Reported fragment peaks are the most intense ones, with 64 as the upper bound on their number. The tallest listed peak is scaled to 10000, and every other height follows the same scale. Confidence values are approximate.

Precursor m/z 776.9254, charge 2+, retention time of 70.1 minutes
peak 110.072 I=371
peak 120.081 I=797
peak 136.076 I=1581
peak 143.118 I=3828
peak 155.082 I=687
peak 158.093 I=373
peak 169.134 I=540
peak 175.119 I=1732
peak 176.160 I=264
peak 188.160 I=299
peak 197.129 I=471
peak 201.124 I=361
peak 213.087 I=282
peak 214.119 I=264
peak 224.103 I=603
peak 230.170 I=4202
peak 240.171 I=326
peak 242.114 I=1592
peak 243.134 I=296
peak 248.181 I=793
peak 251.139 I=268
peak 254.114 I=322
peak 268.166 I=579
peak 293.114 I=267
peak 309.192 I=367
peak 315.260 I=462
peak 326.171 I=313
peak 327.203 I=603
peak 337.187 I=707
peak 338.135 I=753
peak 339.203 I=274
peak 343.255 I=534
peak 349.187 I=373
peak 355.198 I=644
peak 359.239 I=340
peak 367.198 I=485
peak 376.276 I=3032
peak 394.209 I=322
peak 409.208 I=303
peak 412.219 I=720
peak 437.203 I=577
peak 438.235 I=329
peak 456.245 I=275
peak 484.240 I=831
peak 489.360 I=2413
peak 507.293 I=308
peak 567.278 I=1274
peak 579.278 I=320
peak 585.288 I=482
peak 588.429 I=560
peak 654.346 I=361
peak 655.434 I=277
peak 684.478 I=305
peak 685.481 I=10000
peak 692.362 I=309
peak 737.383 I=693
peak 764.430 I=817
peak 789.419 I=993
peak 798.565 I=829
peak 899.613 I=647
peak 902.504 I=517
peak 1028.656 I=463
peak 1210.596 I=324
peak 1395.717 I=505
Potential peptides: {"(tmt)-LTTEDLYELAR": "90%"}
Modified residues: a TMT 6/10/11-plex tag on the N-terminus; Molecular formula: C66[13C]4H114N15[15N]O23; Calculated monoisotopic mass: 1551.8347 Da; Precursor mass error: +1.0 ppm; Backbone bonds with an ion: 5 of 10; Measured neutral mass: 1551.836 Da
Fragment matches:
230.170 → whole tag
175.119 → y(1)
136.076 → imm. Y
789.419 → b(5)
764.430 → y(6)
343.255 → b(1)
902.504 → b(6)
315.260 → a(1)
158.093 → y(1)-NH3
359.239 → y(3)
1210.596 → y(10)

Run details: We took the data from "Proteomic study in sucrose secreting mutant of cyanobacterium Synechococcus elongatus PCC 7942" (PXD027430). In terms of species, the sample is from Synechococcus elongatus PCC 7942 = FACHB-805. Sample conditions: strain: PCC 7942. Digestion: trypsin. Tandem mass spectra were obtained on Q Exactive HF.